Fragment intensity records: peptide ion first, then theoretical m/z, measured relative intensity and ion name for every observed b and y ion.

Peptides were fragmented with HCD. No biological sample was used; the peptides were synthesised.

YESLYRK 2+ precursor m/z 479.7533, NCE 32
147.113 (2) [y1]
290.184 (1) [y4++]
293.113 (32) [b2]
303.214 (3) [y2]
333.700 (9) [y5++]
380.145 (6) [b3]
398.222 (6) [y6++]
406.701 (1) [b6++]
466.277 (15) [y3]
493.229 (1) [b4]
579.361 (11) [y4]
656.293 (1) [b5]
666.393 (100) [y5]
795.436 (26) [y6]
812.394 (1) [b6]

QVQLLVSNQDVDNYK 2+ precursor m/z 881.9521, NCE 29
147.113 (4) [y1]
228.134 (21) [b2]
310.176 (6) [y2]
356.193 (36) [b3]
424.219 (8) [y3]
469.277 (27) [b4]
539.246 (18) [y4]
582.361 (21) [b5]
638.314 (12) [y5]
647.817 (1) [y11++]
681.429 (10) [b6]
753.341 (10) [y6]
995.443 (19) [y8]
1082.475 (100) [y9]
1181.543 (76) [y10]
1294.627 (45) [y11]
1407.711 (18) [y12]
1535.770 (10) [y13]

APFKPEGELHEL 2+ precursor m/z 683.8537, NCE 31
132.102 (5) [y1]
169.097 (35) [b2]
316.166 (21) [b3]
398.203 (29) [y3]
444.261 (15) [b4]
462.227 (3) [y8++]
511.287 (9) [y4]
526.275 (12) [y9++]
553.785 (28) [b10++]
599.809 (3) [y10++]
648.335 (17) [y11++]
670.356 (4) [b6]
697.352 (9) [y6]
826.394 (4) [y7]
856.420 (10) [b8]
923.447 (100) [y8]
969.504 (39) [b9]
1051.542 (18) [y9]
1106.563 (4) [b10]
1198.610 (12) [y10]

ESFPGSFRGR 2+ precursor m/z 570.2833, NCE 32
175.119 (48) [y1]
217.082 (25) [b2]
232.140 (11) [y2]
388.712 (100) [y7++]
462.246 (29) [y8++]
505.762 (61) [y9++]
679.363 (11) [y6]
776.416 (59) [y7]
908.426 (4) [b8]

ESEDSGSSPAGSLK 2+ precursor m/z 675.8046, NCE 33
147.113 (12) [y1]
217.082 (27) [b2]
260.197 (11) [y2]
330.190 (2) [y7++]
346.124 (3) [b3]
347.229 (11) [y3]
404.250 (25) [y4]
461.151 (4) [b4]
475.287 (6) [y5]
548.183 (2) [b5]
572.340 (100) [y6]
659.372 (55) [y7]
746.404 (41) [y8]
803.426 (93) [y9]
890.458 (75) [y10]
1005.485 (57) [y11]
1134.527 (17) [y12]

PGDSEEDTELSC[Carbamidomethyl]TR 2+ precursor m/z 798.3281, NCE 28
155.081 (26) [b2]
175.119 (15) [y1]
270.108 (85) [b3]
276.167 (11) [y2]
357.140 (39) [b4]
436.197 (27) [y3]
486.183 (49) [b5]
523.229 (89) [y4]
615.226 (39) [b6]
636.313 (64) [y5]
721.291 (3) [y12++]
730.253 (66) [b7]
765.356 (49) [y6]
831.300 (12) [b8]
866.404 (100) [y7]
960.343 (23) [b9]
981.431 (89) [y8]
1073.427 (15) [b10]
1110.473 (95) [y9]
1160.459 (7) [b11]
1239.516 (36) [y10]
1326.548 (40) [y11]
1441.575 (29) [y12]
1498.596 (49) [y13]

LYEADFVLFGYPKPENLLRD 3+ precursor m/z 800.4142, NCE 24
277.155 (39) [b2]
290.146 (1) [y2]
403.230 (1) [y3]
406.197 (12) [b3]
428.730 (1) [y7++]
477.234 (4) [b4]
492.777 (1) [y8++]
541.304 (4) [y9++]
592.261 (3) [b5]
622.835 (5) [y10++]
630.357 (1) [y5]
651.346 (8) [y11++]
724.880 (10) [y12++]
739.330 (2) [b6]
781.422 (16) [y13++]
830.956 (12) [y14++]
838.398 (2) [b7]
856.452 (5) [y7]
904.491 (15) [y15++]
951.482 (1) [b8]
962.004 (24) [y16++]
984.547 (1) [y8]
997.523 (46) [y17++]
1062.044 (100) [y18++]
1081.600 (6) [y9]
1098.551 (1) [b9]
1143.576 (15) [y19++]
1155.572 (1) [b10]
1244.663 (1) [y10]
1301.685 (2) [y11]
1318.635 (1) [b11]
1448.753 (1) [y12]
1561.837 (1) [y13]

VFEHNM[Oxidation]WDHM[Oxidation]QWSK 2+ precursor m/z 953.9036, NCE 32
147.113 (22) [y1]
234.145 (62) [y2]
247.144 (46) [b2]
376.187 (13) [b3]
420.224 (100) [y3]
513.246 (78) [b4]
548.283 (40) [y4]
606.748 (22) [b9++]
627.289 (69) [b5]
680.266 (49) [b10++]
695.318 (42) [y5]
744.295 (35) [b11++]
766.314 (46) [y11++]
774.324 (42) [b6]
830.835 (14) [y12++]
832.377 (62) [y6]
837.335 (13) [b12++]
904.369 (21) [y13++]
947.404 (26) [y7]
960.403 (14) [b7]
1075.430 (45) [b8]
1133.483 (27) [y8]
1212.489 (24) [b9]
1359.525 (14) [b10]
1394.562 (21) [y10]

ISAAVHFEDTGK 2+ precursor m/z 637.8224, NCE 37
147.113 (37) [y1]
201.123 (29) [b2]
204.134 (45) [y2]
272.160 (32) [b3]
305.182 (76) [y3]
343.198 (21) [b4]
417.193 (52) [y7++]
420.209 (25) [y4]
466.727 (8) [y8++]
502.246 (4) [y9++]
537.764 (5) [y10++]
549.251 (36) [y5]
579.325 (13) [b6]
581.280 (17) [y11++]
696.320 (78) [y6]
726.393 (3) [b7]
833.379 (100) [y7]
932.447 (25) [y8]
970.463 (11) [b9]
1003.484 (17) [y9]
1074.521 (18) [y10]
1161.553 (23) [y11]

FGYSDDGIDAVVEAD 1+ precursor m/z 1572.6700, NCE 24
433.193 (4) [y4]
685.246 (5) [b6]
718.325 (4) [y7]
855.352 (23) [b8]
888.431 (10) [y9]
970.379 (29) [b9]
1003.458 (4) [y10]
1041.416 (26) [b10]
1140.484 (100) [b11]
1205.517 (9) [y12]
1239.553 (75) [b12]
1368.580 (60) [y13]
1368.595 (60) [b13]
1439.633 (49) [b14]

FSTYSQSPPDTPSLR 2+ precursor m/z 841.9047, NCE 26
175.119 (3) [y1]
235.108 (2) [b2]
288.203 (1) [y2]
336.155 (4) [b3]
375.235 (1) [y3]
441.738 (8) [y8++]
472.288 (14) [y4]
485.254 (1) [y9++]
499.219 (3) [b4]
573.336 (15) [y5]
586.251 (3) [b5]
592.799 (1) [y11++]
674.331 (5) [y12++]
688.362 (3) [y6]
714.309 (4) [b6]
724.854 (2) [y13++]
768.370 (1) [y14++]
785.415 (9) [y7]
801.341 (12) [b7]
882.468 (100) [y8]
898.394 (1) [b8]
969.500 (48) [y9]
1097.559 (14) [y10]
1110.474 (1) [b10]
1184.591 (26) [y11]
1211.521 (2) [b11]
1347.654 (5) [y12]
1448.702 (1) [y13]
1535.734 (1) [y14]

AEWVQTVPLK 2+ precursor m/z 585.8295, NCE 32
147.113 (16) [y1]
201.087 (29) [b2]
260.197 (6) [y2]
343.216 (1) [y6++]
357.250 (100) [y3]
387.166 (31) [b3]
392.750 (1) [y7++]
456.318 (13) [y4]
485.790 (5) [y8++]
486.235 (6) [b4]
557.366 (20) [y5]
685.424 (52) [y6]
715.341 (1) [b6]
784.493 (45) [y7]
814.409 (1) [b7]
970.572 (29) [y8]

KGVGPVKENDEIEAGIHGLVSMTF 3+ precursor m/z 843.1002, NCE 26
166.086 (77) [y1]
267.134 (100) [y2]
285.192 (6) [b3]
342.214 (5) [b4]
398.174 (7) [y3]
455.261 (4) [b9++]
485.206 (6) [y4]
512.775 (8) [b10++]
538.335 (7) [b6]
577.296 (14) [b11++]
633.838 (17) [b12++]
666.430 (3) [b7]
698.359 (17) [b13++]
733.878 (12) [b14++]
762.389 (10) [b15++]
818.931 (9) [b16++]
887.460 (20) [b17++]
891.439 (4) [y8]
915.971 (22) [b18++]
972.513 (40) [b19++]
1022.047 (82) [b20++]
1061.545 (7) [y10]
1065.563 (52) [b21++]
1131.083 (58) [b22++]
1132.582 (7) [y11]
1181.607 (33) [b23++]
1261.625 (4) [y12]